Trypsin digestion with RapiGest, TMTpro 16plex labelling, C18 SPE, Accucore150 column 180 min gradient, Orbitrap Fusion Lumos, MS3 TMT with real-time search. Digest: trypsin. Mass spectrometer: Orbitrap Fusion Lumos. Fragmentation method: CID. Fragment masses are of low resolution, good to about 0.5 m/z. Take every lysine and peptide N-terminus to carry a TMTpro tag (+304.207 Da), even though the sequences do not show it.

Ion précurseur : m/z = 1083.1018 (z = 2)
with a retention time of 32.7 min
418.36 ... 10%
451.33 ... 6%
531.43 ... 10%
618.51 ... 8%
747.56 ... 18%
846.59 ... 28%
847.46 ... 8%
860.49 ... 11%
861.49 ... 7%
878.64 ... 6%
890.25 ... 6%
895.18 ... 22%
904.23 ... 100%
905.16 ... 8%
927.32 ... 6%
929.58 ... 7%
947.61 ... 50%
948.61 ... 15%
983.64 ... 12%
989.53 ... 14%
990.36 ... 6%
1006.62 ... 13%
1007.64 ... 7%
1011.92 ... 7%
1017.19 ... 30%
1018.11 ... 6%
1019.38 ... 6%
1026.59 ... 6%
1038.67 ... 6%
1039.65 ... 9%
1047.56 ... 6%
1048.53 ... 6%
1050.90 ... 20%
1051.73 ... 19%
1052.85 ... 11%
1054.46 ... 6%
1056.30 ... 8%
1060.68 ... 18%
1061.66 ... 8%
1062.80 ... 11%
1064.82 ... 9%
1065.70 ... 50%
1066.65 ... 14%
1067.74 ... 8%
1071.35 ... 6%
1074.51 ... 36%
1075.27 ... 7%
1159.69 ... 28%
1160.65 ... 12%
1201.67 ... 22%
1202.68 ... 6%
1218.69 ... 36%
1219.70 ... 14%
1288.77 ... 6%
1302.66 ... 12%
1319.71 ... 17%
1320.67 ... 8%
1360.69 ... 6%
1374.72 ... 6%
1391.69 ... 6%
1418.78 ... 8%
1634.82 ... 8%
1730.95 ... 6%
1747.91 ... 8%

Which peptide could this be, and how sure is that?
ILSEVTPDQSKPEN
Confidence: firm

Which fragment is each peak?
y5 878.64, y6 1006.62, y8 1218.69, y9 1319.71, y10 1418.78, y12 1634.82, y13 1747.91, b1 418.36, b2 531.43, b3 618.51, b4 747.56, b5 846.59, b6 947.61, b8 1159.69, b10 1374.72, b11^2 904.23, b13^2 1017.19, y5-18 860.49, y6-17 989.53, y8-17 1201.67, y9-17 1302.66, y13-17 1730.95, b6-18 929.58, b7-18 1026.59, prec-18^2 1074.51, b5 13C 847.46, b6 13C 948.61, y6-17 13C 990.36, y6 13C 1007.64, b8 13C 1160.65, y8-17 13C 1202.68, y8 13C 1219.70, y9 13C 1320.67

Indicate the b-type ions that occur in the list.
b1, b2, b3, b4, b5, b6, b8, b10, b11 and b13.

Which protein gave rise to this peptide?
Protein Mis18-beta (OIP5, O43482), residues 216 to 229.

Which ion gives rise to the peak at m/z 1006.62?
The ion y6 accounts for m/z 1006.62: the last 6 residues (QSKPEN), charge 1+.

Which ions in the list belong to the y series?
y5, y6, y8, y9, y10, y12 and y13.